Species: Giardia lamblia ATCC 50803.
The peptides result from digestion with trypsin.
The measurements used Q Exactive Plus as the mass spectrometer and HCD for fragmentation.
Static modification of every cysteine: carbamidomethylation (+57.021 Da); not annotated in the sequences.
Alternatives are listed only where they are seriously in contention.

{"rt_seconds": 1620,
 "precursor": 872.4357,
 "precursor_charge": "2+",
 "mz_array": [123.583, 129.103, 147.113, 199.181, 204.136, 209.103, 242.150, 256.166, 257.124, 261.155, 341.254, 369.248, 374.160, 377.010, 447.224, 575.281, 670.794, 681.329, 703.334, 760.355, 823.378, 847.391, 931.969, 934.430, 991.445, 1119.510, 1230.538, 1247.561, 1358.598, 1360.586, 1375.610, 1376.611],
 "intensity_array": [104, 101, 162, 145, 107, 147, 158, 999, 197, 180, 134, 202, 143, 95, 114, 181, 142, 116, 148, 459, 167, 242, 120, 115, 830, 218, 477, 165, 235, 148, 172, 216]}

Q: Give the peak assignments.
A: y(1)-H2O 129.103; y(1) 147.113; y(2) 204.136; internal-IQ 242.150; b(3) 256.166; internal-QQ 257.124; y(3) 261.155; a(4) 341.254; b(4) 369.248; y(5) 447.224; y(6) 575.281; y(8) 703.334; y(9) 760.355; y(10) 847.391; y(11) 934.430; y(12) 991.445; y(13) 1119.510; y(14)-NH3 1230.538; y(14) 1247.561; y(15)-NH3 1358.598; y(15) 1375.610; y(15) isotope 1376.611

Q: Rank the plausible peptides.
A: AALIQQQGSSGGAQGEGGK 99%